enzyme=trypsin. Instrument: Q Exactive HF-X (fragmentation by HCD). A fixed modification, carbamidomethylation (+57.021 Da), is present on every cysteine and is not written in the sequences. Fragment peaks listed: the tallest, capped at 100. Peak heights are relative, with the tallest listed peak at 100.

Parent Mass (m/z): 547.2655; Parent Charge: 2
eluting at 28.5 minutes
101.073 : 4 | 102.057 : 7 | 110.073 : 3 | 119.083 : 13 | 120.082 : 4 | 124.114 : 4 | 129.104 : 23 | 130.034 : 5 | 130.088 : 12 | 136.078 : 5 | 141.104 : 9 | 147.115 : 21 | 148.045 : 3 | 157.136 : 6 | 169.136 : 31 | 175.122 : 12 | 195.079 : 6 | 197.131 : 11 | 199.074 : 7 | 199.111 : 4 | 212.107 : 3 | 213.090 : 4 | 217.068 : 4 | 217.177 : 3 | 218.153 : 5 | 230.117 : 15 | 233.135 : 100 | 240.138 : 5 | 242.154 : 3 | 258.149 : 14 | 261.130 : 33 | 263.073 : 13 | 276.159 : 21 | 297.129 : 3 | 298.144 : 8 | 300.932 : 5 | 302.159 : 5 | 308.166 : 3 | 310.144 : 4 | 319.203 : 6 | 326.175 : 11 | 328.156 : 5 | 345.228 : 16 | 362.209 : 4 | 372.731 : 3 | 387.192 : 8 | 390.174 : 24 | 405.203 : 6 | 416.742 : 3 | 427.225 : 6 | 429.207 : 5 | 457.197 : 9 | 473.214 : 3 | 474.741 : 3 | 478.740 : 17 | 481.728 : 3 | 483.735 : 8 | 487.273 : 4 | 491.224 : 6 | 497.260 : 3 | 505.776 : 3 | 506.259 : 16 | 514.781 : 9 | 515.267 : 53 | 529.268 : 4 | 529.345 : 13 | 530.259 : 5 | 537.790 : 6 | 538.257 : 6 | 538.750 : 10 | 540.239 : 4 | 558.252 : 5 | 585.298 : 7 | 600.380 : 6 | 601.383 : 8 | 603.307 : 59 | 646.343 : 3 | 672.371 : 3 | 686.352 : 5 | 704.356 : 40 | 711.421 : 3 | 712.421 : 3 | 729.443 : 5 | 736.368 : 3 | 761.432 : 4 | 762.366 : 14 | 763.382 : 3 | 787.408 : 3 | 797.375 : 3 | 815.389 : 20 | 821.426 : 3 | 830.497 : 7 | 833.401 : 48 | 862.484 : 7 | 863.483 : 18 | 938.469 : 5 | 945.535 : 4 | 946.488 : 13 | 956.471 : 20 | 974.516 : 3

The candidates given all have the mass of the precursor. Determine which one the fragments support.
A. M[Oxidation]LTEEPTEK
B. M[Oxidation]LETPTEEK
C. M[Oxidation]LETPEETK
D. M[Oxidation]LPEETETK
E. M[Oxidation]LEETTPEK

Candidate B.

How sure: very strong, 99%
Labelled peaks: 147.115 (y1), 276.159 (y2), 405.203 (y3), 603.307 (y5), 302.159 (y5(2+)), 704.356 (y6), 833.401 (y7), 946.488 (y8), 261.130 (b2), 390.174 (b3), 491.224 (b4), 129.104 (y1-H2O), 130.088 (y1-NH3), 258.149 (y2-H2O), 387.192 (y3-H2O), 585.298 (y5-H2O), 815.389 (y7-H2O), 197.131 (b2-CH4SO), 326.175 (b3-CH4SO), 427.225 (b4-CH4SO), 473.214 (b4-H2O), 233.135 (a2), 515.267 (parent-CH4SO(2+)), 538.257 (parent-H2O(2+)), 538.750 (parent-NH3(2+)), 199.111 (internal TP), 310.144 (internal ETP-H2O), 328.156 (internal ETP), 429.207 (internal ETPT), 457.197 (internal PTEE), 102.057 (imm(E))